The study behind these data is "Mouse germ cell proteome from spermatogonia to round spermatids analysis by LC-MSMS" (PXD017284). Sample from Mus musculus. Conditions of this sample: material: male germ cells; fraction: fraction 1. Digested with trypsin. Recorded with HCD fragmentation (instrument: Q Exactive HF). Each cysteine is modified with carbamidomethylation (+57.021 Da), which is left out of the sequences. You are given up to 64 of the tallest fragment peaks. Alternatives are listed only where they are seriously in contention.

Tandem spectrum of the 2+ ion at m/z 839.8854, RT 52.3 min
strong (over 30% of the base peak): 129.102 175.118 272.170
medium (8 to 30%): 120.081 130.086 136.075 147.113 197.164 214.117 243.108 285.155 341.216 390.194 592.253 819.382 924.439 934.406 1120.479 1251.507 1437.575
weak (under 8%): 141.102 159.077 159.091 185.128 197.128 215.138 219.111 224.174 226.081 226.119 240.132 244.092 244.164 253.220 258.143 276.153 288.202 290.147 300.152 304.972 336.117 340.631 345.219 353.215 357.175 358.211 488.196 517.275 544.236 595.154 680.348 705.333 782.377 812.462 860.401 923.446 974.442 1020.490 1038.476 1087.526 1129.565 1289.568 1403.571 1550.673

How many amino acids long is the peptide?
14 residues.

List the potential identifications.
KLGEMWN(+0.98)NLSDNEK [high, 98%]

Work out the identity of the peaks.
mz,ion
129.102,y1-H2O+
147.113,y1+
390.194,y3+
1437.575,y12+
130.086,y1-NH3+
592.253,y5+
819.382,y7+
934.406,y8+
1120.479,y9+
1251.507,y10+
705.333,y6+
258.143,y2-H2O+
159.091,imm. W
488.196,y4-NH3+
1289.568,b11+
1550.673,y13+
276.153,y2+
860.401,b7+
1087.526,b9+
974.442,b8+
224.174,b2-H2O+
300.152,LGE internal

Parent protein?
High mobility group protein B3 (Hmgb3, O54879), residues 126 to 139.